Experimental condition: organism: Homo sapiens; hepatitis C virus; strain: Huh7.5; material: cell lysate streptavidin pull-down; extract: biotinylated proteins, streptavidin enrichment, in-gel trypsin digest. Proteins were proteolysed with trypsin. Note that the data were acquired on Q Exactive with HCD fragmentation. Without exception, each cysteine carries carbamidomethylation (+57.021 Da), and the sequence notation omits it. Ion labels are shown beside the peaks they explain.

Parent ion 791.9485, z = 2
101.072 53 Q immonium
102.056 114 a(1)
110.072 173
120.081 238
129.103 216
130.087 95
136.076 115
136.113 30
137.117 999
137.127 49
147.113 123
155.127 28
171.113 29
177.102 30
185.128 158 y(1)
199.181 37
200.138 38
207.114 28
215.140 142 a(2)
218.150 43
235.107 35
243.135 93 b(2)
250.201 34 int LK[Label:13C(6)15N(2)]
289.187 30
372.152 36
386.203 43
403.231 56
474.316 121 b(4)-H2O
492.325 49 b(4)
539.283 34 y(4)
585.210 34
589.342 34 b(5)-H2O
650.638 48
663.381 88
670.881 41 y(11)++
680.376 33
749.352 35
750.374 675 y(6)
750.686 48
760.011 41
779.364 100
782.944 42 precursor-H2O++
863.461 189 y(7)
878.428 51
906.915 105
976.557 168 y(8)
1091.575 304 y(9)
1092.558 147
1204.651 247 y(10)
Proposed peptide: ELK[Label:13C(6)15N(2)]IDIIPNPQER[Label:13C(6)15N(4)]
Certainty: 99%
Lower-ranked matches: none close
Modifications: a heavy SILAC label on K3 and a heavy SILAC label on R13 | Chemical formula: C57[13C]12H117N13[15N]6O22 | Error: -1.3 ppm | Bond coverage: 8 of 12 | Precursor neutral mass: 1581.882 Da | Residues the ladder does not order: E1-L2, P8-N9, P10-E12